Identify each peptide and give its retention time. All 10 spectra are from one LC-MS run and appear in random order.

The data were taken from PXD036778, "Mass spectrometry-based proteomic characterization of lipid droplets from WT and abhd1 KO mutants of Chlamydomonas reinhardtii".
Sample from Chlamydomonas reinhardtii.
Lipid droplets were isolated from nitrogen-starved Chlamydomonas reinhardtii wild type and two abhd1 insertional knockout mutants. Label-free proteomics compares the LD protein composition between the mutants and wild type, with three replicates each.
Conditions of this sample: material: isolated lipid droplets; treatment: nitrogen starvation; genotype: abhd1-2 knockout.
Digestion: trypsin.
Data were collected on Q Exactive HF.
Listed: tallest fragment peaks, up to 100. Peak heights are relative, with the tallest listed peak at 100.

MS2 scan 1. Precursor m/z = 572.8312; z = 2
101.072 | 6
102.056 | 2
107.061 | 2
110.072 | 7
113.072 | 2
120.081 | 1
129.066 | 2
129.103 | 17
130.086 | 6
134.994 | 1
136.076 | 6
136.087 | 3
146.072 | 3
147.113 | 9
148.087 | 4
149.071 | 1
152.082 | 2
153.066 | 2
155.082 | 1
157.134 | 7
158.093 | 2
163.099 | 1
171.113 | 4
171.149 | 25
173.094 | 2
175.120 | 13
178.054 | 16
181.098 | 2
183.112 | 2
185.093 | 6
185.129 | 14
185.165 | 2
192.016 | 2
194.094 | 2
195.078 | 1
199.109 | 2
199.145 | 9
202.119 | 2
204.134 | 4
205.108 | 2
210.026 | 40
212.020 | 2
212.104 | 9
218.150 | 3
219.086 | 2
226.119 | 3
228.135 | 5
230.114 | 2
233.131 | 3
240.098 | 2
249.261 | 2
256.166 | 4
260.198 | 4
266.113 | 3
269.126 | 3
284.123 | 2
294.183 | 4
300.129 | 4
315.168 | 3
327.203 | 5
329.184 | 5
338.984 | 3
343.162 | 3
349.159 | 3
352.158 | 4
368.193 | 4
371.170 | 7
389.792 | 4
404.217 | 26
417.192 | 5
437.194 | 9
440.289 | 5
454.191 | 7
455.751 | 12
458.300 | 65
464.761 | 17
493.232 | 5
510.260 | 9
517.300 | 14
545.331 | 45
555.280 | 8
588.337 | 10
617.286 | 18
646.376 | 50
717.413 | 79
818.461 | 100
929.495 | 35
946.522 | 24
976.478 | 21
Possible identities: {"VVQTATSPTIK": "99%"}
Fragment annotation: 818.461: y8, 717.413: y7, 458.300: y4, 646.376: y6, 545.331: y5, 929.495: y9-NH3, 171.149: a2, 946.522: y9, 464.761: y9-H2O²⁺, 129.103: y1-H2O, 199.145: b2, 147.113: y1, 212.104: internal QT-H2O, 185.093: internal SP, 101.072: Q immonium, 130.086: y1-NH3, 327.203: b3, 228.135: internal VQ, 440.289: y4-H2O, 329.184: internal VQT, 171.113: internal PT-CO, 260.198: y2, 230.114: internal QT, 173.094: internal TA, 202.119: internal QT-CO, 199.109: internal PT, 181.098: internal PT-H2O, 155.082: internal TA-H2O
Apparently also in the isolation window: IAAANNAIAEGK (2+, m/z 571.81): 185.129: b2, 204.134: y2, 256.166: b3, 404.217: y4, 517.300: y5, 588.337: y6
Elution time: 28.3 minutes

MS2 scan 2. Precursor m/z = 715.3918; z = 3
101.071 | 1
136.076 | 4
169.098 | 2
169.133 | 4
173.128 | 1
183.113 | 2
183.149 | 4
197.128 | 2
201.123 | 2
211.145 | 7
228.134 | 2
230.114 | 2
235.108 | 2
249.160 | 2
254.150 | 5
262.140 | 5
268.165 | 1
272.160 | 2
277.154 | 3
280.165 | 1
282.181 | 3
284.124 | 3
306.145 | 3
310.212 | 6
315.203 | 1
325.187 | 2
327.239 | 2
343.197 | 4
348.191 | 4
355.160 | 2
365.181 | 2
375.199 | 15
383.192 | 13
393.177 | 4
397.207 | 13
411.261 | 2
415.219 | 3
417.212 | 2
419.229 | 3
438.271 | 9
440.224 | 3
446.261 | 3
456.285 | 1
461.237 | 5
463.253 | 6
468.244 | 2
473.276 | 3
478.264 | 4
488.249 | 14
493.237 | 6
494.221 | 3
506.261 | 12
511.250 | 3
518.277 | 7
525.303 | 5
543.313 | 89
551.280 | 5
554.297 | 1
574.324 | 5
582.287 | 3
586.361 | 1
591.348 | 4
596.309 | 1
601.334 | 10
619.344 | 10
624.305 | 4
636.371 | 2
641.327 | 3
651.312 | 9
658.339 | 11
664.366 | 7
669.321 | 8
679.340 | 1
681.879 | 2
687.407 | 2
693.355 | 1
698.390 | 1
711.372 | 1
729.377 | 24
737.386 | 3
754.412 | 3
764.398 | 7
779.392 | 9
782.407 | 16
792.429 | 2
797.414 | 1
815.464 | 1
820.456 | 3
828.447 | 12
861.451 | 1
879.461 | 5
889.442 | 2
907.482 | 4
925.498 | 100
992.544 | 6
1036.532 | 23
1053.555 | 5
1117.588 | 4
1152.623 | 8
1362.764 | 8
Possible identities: {"LSAAYLYPLVQPVADPALDK": "99%"}
Fragment annotation: 925.498: y9, 543.313: y5, 729.377: y7, 1036.532: y10-NH3, 782.407: b7, 488.249: b5-H2O, 383.192: internal PVAD, 397.207: internal DPAL, 828.447: y8, 506.261: b5, 658.339: y6, 601.334: b6-H2O, 619.344: b6, 438.271: internal PLVQ, 1362.764: y13, 1152.623: y11, 211.145: internal PL, 764.398: b7-H2O, 518.277: y10-H2O²⁺, 463.253: y9²⁺, 310.212: internal PLV, 992.544: b9, 551.280: internal PVADPA, 879.461: b8, 1053.555: y10, 254.150: b3-H2O, 525.303: y5-H2O, 262.140: y2, 478.264: a5, 393.177: internal SAAY, 183.149: internal PL-CO, 591.348: a6, 136.076: Y immonium, 348.191: internal AYL, 343.197: b4, 169.133: internal PV-CO, 907.482: y9-H2O, 754.412: y14-H2O²⁺, 446.261: y4, 419.229: internal AAYL, 277.154: internal YL, 306.145: internal AAY, 473.276: internal YPLV, 284.124: internal ADP, 282.181: internal PAL, 272.160: b3, 197.128: internal PV, 355.160: internal ADPA, 249.160: internal YL-CO, 183.113: b2-H2O, 230.114: internal SAA, 228.134: internal VQ, 235.108: internal AY, 169.098: internal PA, 681.879: y13²⁺, 325.187: b4-H2O, 201.123: b2, 315.203: a4, 268.165: internal PVA, 861.451: b8-H2O, 711.372: y7-H2O, 173.128: a2, 101.071: Q immonium
Elution time: 128.4 minutes

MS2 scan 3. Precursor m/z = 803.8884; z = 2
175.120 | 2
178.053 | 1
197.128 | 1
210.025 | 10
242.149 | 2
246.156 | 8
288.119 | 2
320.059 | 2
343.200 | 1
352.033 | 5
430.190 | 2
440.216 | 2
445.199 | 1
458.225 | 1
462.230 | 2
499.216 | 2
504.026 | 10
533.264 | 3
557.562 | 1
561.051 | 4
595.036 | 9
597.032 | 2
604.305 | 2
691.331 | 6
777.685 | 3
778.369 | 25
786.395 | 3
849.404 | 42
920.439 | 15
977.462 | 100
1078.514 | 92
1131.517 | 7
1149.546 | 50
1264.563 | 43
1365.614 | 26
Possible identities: {"AAVTDATGAASSAATDAR": "95%"}
Fragment annotation: 977.462: y11, 1078.514: y12, 1149.546: y13, 1264.563: y14, 849.404: y9, 1365.614: y15, 778.369: y8, 920.439: y10, 246.156: y2, 691.331: y7, 533.264: y5, 604.305: y6, 242.149: b3, 288.119: internal TDA, 175.120: y1, 440.216: b5-H2O, 462.230: y4, 458.225: b5, 445.199: y4-NH3, 343.200: b4
Elution time: 39.6 minutes

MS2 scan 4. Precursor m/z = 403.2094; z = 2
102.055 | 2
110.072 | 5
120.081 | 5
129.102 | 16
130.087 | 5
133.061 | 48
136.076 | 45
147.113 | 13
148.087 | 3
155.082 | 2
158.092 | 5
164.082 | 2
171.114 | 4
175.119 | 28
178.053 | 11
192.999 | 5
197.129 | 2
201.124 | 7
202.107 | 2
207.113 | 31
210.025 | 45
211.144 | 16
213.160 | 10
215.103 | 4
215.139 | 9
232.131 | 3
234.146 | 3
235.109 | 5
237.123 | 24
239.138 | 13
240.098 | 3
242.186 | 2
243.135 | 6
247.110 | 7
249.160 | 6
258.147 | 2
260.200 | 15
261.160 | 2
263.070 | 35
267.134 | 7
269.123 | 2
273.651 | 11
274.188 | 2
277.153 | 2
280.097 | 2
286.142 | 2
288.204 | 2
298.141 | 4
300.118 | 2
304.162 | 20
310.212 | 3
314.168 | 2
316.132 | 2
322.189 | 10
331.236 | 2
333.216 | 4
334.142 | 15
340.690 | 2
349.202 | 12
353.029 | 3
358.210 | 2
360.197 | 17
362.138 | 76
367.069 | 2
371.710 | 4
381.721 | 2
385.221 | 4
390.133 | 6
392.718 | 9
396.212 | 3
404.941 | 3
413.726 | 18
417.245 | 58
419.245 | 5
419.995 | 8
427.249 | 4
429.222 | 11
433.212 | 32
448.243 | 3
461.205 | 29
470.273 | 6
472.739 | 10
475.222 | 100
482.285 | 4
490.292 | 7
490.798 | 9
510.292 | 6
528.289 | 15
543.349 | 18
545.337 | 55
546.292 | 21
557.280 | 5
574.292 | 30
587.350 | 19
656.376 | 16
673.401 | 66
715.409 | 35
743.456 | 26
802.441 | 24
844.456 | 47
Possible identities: {"IVM(ox)DVVN": "95%"}
Fragment annotation: 475.222: b4, 133.061: y1, 574.292: b5, 360.197: b3, 213.160: b2, 510.292: b5-CH4SO, 215.103: y2-NH3, 232.131: y2, 314.168: y3-NH3
Elution time: 35.0 minutes

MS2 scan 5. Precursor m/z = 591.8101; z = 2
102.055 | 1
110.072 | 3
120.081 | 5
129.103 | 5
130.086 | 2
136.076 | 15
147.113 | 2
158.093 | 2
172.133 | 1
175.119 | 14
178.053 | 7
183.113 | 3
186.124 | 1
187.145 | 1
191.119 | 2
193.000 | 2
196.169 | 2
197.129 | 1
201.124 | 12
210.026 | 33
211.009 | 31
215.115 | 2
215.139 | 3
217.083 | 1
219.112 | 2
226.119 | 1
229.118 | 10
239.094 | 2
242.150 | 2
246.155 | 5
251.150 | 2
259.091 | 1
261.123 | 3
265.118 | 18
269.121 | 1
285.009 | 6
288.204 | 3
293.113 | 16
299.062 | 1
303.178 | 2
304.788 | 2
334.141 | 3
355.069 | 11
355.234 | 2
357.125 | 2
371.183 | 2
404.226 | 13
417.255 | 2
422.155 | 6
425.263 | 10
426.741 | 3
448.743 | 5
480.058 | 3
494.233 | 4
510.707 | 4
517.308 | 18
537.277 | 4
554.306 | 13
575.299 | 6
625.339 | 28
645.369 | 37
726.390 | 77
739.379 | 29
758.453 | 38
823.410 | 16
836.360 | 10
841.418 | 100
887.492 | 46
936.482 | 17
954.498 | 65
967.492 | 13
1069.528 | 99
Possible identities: {"IDLDTAEHLR": "99%"}
Fragment annotation: 841.418: y7, 1069.528: y9, 726.390: y6, 954.498: y8, 625.339: y5, 936.482: y8-H2O, 823.410: y7-H2O, 175.119: y1, 554.306: y4, 201.124: a2, 229.118: b2, 425.263: y3, 537.277: y4-NH3, 288.204: y2, 110.072: H immonium, 158.093: y1-NH3, 251.150: internal HL, 217.083: internal DT, 102.055: E immonium
Apparently also in the isolation window: YEELQITAGR (2+, m/z 590.30): 293.113: b2, 303.178: y3, 404.226: y4, 422.155: b3, 517.308: y5, 645.369: y6, 758.453: y7, 887.492: y8
Elution time: 58.5 minutes

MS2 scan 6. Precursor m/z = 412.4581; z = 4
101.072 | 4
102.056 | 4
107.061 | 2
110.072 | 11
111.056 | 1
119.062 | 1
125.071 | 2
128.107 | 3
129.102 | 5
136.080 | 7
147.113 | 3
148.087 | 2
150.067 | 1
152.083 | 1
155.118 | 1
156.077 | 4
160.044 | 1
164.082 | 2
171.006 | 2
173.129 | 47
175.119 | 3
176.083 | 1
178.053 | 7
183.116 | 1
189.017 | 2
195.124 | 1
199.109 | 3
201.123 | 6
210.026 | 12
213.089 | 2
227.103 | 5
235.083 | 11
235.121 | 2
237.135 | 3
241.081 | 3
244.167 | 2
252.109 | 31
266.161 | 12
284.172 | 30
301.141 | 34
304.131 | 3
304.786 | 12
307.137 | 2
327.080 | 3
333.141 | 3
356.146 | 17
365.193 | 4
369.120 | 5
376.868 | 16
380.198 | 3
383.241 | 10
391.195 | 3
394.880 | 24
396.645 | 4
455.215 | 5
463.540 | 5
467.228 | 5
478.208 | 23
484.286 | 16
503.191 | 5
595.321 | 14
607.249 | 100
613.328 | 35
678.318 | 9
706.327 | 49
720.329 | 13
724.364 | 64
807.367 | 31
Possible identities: {"SINHPEEVQETVHK": "99%"}
Fragment annotation: 724.364: y6-NH3, 173.129: a2, 613.328: y5, 807.367: b7, 284.172: y2, 478.208: internal NHPE, 356.146: internal PEE, 484.286: y4, 595.321: y5-H2O, 266.161: y2-H2O, 110.072: H immonium, 383.241: y3, 678.318: b6, 201.123: b2, 467.228: internal ETVH, 129.102: y1-H2O, 455.215: internal PEEV, 365.193: internal INH, 102.056: E immonium, 101.072: Q immonium, 147.113: y1, 183.116: b2-H2O
Elution time: 24.4 minutes

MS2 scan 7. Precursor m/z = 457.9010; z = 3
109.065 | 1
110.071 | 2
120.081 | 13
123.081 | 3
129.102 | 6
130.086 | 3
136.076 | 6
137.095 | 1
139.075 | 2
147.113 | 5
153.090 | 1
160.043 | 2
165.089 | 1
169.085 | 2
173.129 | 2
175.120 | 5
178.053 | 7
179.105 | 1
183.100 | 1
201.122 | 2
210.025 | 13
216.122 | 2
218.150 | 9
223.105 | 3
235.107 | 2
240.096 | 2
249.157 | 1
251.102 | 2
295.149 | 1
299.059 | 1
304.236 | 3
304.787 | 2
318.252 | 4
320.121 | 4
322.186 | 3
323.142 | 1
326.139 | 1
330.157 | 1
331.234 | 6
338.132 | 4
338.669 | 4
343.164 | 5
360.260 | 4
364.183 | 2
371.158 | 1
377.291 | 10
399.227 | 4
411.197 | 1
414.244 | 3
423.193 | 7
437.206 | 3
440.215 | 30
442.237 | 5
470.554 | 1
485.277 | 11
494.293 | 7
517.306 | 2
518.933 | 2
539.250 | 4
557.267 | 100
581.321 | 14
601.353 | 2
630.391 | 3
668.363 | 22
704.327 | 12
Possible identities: {"VRGEDFSSYLAK": "99%"}
Fragment annotation: 557.267: b5, 668.363: y6, 581.321: y5, 120.081: b2-NH3²⁺, 704.327: b6, 218.150: y2, 494.293: y4, 331.234: y3, 136.076: Y immonium, 129.102: y1-H2O, 442.237: b4, 147.113: y1, 539.250: b5-H2O, 338.132: internal SSY, 414.244: a4, 223.105: internal SY-CO, 130.086: y1-NH3, 364.183: internal SYL, 201.122: y2-NH3, 235.107: internal FS, 251.102: internal SY
Elution time: 65.4 minutes

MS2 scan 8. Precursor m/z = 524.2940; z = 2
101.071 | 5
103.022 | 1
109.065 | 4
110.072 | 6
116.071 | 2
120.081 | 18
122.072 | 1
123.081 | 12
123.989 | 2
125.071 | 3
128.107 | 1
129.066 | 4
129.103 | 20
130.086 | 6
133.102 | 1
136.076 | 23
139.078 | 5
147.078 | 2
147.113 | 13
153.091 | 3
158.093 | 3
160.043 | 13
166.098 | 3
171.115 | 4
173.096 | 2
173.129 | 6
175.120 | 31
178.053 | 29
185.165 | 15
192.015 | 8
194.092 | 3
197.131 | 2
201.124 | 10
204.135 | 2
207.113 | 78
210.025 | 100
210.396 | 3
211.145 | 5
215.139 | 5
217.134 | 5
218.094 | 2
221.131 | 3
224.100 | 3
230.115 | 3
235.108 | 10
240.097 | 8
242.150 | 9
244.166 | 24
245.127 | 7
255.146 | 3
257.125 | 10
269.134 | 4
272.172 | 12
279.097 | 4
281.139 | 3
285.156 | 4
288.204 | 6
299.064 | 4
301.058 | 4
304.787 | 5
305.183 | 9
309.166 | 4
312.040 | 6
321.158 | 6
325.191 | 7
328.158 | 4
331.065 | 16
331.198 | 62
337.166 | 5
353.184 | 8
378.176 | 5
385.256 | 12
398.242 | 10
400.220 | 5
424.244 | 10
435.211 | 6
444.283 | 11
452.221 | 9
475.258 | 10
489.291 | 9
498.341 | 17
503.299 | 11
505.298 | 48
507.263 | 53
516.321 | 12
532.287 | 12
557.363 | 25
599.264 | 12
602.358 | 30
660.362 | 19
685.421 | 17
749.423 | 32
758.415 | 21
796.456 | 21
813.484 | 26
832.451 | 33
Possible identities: {"SFQQIISPK": "99%"}
Fragment annotation: 207.113: a2, 331.198: y3, 813.484: y7, 557.363: y5, 244.166: y2, 796.456: y7-NH3, 129.103: y1-H2O, 120.081: F immonium, 685.421: y6, 147.113: y1, 444.283: y4, 398.242: y7-H2O²⁺, 235.108: b2, 130.086: y1-NH3, 101.071: Q immonium
Elution time: 62.1 minutes

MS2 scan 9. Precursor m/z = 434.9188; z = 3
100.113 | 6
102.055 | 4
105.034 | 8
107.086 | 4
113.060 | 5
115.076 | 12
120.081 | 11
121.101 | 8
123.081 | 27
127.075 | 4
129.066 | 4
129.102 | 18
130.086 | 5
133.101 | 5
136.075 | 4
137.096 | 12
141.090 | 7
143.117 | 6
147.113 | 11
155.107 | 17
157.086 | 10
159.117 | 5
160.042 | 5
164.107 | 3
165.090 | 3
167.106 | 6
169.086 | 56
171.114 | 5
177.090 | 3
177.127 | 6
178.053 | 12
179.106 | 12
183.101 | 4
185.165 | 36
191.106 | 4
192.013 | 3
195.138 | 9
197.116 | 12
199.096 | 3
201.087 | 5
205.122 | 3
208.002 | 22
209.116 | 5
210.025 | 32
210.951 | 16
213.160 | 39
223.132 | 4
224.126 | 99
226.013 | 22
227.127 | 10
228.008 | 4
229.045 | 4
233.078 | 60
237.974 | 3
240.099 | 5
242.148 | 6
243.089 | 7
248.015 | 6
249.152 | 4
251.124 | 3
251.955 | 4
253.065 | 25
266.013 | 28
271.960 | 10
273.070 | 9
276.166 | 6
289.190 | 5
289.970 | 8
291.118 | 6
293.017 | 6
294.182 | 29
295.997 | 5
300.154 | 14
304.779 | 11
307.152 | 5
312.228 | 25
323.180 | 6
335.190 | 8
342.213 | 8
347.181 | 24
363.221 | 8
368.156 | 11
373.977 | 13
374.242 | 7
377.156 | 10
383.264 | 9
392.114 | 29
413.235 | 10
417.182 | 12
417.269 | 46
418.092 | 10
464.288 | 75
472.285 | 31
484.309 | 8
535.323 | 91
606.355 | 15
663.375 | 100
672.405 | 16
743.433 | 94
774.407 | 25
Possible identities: {"VLVAEQGAAGLFK": "99%"}
Fragment annotation: 663.375: y7, 535.323: y5, 464.288: y4, 213.160: b2, 185.165: a2, 294.182: y2, 312.228: b3, 774.407: y8-NH3, 129.102: y1-H2O, 606.355: y6, 300.154: internal VAE, 120.081: F immonium, 147.113: y1, 383.264: b4, 242.148: internal AGL, 130.086: y1-NH3, 102.055: E immonium
Elution time: 92.9 minutes

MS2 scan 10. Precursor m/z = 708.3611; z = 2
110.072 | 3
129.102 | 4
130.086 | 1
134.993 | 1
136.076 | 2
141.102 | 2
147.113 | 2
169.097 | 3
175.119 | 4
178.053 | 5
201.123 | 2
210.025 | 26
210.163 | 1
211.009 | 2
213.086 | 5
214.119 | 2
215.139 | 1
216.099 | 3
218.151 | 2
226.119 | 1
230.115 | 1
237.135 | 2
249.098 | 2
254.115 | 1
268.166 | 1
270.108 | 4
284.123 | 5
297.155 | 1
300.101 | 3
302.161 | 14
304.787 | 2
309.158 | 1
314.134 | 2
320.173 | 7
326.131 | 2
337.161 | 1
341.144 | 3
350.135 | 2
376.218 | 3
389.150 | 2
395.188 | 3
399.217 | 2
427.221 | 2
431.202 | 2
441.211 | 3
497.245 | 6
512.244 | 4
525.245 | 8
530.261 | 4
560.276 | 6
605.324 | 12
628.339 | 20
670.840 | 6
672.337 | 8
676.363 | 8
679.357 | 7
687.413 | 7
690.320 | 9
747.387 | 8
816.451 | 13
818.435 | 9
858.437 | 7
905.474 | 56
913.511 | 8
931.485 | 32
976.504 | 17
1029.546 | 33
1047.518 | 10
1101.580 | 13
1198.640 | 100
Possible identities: {"VGPDAASAAASAASAAK": "99%"}
Fragment annotation: 905.474: y11, 976.504: y12, 605.324: y7, 818.435: y10, 676.363: y8, 284.123: internal PDA, 129.102: a2, 270.108: internal GPD, 376.218: y4, 341.144: internal GPDA, 147.113: y1, 201.123: y2-NH3, 218.151: y2, 214.119: internal AAA, 230.115: internal AAS, 130.086: y1-NH3
Elution time: 50.9 minutes